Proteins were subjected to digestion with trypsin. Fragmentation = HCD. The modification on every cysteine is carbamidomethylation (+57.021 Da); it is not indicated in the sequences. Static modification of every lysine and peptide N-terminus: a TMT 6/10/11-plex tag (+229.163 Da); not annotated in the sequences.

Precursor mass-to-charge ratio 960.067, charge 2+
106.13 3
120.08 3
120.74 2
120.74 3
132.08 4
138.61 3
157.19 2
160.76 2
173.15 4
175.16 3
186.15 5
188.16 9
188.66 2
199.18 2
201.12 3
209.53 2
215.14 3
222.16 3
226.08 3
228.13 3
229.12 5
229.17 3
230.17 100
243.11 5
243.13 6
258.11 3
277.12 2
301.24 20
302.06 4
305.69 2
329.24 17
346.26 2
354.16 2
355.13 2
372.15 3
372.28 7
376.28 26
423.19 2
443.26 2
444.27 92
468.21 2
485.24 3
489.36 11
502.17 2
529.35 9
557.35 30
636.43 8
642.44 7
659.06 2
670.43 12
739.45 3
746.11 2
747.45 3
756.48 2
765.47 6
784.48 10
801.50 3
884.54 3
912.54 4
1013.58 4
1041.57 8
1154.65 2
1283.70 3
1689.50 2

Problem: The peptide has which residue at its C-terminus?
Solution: That is lysine (K).

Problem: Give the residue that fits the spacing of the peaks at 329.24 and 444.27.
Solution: The gap is 115.03, which matches aspartate (D), residue mass 115.03.

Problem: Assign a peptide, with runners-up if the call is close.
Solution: VDLLNQEIEFLK - 0.99

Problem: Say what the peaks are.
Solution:
y1 +K 376.28
y2 +L 489.36
y3 +F 636.43
y4 +E 765.47
b1 +V 329.24
b2 +D 444.27
b3 +L 557.35
b4 +L 670.43
b5 +N 784.48
b6 +Q 912.54
b7 +E 1041.57
b8 +I 1154.65
b9 +E 1283.70
y4-H2O 747.45
a1 301.24
a3 529.35
a4 642.44
a5 756.48
a6 884.54
a7 1013.58
int DL-CO 201.12
int EI-CO 215.14
int LN 228.13
int DL 229.12
int NQ 243.11
int EI 243.13
int QE 258.11
int EF 277.12
int NQE 372.15
F immonium 120.08
cleaved tag 230.17

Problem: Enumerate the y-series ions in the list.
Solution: y1, y2, y3 and y4.

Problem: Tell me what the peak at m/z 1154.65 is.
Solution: Identity of m/z 1154.65: b8 - the first 8 residues (VDLLNQEI), charge 1+.

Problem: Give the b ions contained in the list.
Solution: b1, b2, b3, b4, b5, b6, b7, b8 and b9.

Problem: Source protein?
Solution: Keratin, type II cytoskeletal 2 epidermal (KRT2, P35908), residues 303 to 314.